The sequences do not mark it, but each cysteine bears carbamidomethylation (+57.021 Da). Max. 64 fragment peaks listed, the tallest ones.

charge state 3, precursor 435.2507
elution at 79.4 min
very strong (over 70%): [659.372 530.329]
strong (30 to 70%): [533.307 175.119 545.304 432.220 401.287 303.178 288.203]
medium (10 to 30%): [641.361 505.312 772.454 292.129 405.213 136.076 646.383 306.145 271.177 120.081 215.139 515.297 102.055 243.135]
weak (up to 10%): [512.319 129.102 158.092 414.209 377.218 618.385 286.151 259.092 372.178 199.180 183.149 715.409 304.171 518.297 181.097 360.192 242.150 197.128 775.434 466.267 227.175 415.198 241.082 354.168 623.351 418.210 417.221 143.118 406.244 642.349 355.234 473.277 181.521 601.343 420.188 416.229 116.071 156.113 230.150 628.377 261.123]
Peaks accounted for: y1+ +R (175.12), y2+ +Q (303.18), y3+ +E (432.22), y4+ +I (545.30), y6+ +GI (715.41), b2+ +YQ (292.13), b3+ +I (405.21), b4+ +L (518.30), y1-NH3+ (158.09), y2-NH3+ (286.15), y3-H2O+ (414.21), y3-NH3+ (415.20), y5-NH3+ (641.36), a3+ (377.22), int. LAG (242.15), int. QIL (355.23), immonium E (102.06), immonium Y (136.08)
Possible peptides: {"YQILAGIIEQR": "99%"}
Elemental formula: C59H98N16O17
Bond coverage: 8 of 10
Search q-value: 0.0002
Observed mass: 1302.730 Da
Residues the ladder does not order: Y1-Q2, G6-I7

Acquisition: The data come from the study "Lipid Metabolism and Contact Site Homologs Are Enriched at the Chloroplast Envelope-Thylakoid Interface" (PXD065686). The sample material stems from Lathyrus oleraceus. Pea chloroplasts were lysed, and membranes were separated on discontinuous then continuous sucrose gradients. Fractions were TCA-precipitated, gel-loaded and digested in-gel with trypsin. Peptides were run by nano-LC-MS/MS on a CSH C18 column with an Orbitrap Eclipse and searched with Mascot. Sample conditions: material: chloroplast membrane fraction; extract: sucrose gradient membrane fraction, in-gel tryptic digest. Digestion: trypsin. Recorded on Orbitrap Eclipse.